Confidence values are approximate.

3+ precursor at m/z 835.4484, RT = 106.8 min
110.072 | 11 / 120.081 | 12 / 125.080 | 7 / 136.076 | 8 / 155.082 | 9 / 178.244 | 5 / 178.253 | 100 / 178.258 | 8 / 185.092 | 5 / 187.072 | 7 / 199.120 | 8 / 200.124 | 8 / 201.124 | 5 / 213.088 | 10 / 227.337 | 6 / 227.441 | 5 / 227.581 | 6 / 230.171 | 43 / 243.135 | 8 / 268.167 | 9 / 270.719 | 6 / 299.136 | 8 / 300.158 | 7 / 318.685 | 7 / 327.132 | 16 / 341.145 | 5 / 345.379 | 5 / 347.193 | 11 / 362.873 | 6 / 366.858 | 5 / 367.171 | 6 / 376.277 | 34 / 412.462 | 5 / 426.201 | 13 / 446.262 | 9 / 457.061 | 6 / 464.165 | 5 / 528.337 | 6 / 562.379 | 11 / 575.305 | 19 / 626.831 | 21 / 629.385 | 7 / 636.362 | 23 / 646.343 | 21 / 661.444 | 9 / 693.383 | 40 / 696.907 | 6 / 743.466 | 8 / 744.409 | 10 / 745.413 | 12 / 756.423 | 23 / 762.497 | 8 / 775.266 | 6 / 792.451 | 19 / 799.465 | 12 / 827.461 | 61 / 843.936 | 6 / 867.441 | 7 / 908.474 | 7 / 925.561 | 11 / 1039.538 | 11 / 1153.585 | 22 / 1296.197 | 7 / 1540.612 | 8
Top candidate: (+229.16)-QGLNNAPDNVLEFAVGPM(+31.99)K(+229.16)
Match confidence: fairly high
Mods: a TMT 6/10/11-plex tag on the N-terminus, dioxidation on M18 and a TMT 6/10/11-plex tag on K19 | Elemental formula: C104[13C]8H180N26[15N]2O34S | Monoisotopic mass: 2503.3147 Da | Error: +3.5 ppm | Bonds covered: 9 of 18 | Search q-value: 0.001 | Order not shown by the fragments: Q1-L3, P7-D8, V10-A14, P17-M18
Assignments: y1 at 376.277, y3 at 636.362, y3++ at 318.685, y4 at 693.383, y4++ at 347.193, y5 at 792.451, b3 at 528.337, b5 at 756.423, b6 at 827.461, b8 at 1039.538, b9 at 1153.585, a6 at 799.465, internal PDN at 327.132, internal PDNV at 426.201, F immonium at 120.081, cleaved tag at 230.171

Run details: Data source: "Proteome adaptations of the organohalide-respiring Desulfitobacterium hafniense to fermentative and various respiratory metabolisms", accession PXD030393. In terms of species, the sample is from Desulfitobacterium hafniense DCB-2. Sample conditions: strain: DCB-2; material: cells; extract: OFF-Gel peptide fraction; fraction: 02. enzyme=trypsin. Spectra were acquired by HCD fragmentation; the instrument was Orbitrap Fusion Lumos.